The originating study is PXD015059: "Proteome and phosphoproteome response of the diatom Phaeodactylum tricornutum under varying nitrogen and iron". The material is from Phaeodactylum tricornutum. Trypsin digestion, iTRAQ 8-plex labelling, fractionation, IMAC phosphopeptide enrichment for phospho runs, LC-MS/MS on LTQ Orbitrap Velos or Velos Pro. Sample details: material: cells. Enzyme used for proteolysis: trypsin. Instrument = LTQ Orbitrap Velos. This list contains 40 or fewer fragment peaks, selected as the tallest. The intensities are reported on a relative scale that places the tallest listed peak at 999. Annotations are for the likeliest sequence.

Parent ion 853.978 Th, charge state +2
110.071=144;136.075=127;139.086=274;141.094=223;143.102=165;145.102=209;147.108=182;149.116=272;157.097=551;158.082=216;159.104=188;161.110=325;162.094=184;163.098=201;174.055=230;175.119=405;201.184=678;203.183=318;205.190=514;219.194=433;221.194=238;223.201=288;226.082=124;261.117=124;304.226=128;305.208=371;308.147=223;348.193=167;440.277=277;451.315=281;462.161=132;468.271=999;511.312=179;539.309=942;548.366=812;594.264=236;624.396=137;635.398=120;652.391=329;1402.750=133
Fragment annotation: 451.315 y1; 548.366 y2; 635.398 y3; 468.271 b1; 539.309 b2; 652.391 b3; 440.277 a1; 511.312 a2; 624.396 a3; 136.075 immonium Y; 305.208 tag ion
Potential peptides: {"(itraq8)-YAITW(diox)TSPK(itraq8)": 0.85}
Calculated mass: 1705.9500 Da
Share of listed intensity explained: 38%
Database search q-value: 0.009
Species: Phaeodactylum tricornutum
Precursor neutral mass: 1705.941 Da
Residues whose order the peaks leave open: T4-T6